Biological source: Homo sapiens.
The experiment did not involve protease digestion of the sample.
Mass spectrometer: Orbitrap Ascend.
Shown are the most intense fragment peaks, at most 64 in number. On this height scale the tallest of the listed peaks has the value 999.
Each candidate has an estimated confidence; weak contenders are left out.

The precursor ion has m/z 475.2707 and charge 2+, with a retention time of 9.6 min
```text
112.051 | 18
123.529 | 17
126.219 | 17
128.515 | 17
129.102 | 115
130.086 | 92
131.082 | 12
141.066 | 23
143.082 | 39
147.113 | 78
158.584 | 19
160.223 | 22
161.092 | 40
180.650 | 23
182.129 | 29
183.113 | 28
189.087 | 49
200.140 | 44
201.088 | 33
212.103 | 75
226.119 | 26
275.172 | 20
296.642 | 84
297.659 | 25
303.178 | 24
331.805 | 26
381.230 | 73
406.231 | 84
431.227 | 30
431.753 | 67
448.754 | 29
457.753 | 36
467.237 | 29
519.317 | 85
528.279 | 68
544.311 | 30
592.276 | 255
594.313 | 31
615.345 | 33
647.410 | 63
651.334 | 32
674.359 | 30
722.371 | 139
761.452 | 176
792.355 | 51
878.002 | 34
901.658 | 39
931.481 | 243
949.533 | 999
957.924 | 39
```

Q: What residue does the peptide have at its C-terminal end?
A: Lysine, symbol K.

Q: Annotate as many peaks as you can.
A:
y(1) +K: 147.113
y(4) +STA: 406.231
y(5) +I: 519.317
y(6) +K: 647.410
y(7) +N: 761.452
y(7)^2+: 381.230
y(8)^2+ +T: 431.753
b(2) +ST: 189.087
b(4) +NK: 431.227
b(5) +I: 544.311
y(1)-18: 129.102
y(1)-17: 130.086
y(2)-18: 200.140
a(2): 161.092
prec: 949.533

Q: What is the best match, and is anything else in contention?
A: STNKISTAK
Confidence: confident, 99%
Close rivals: none close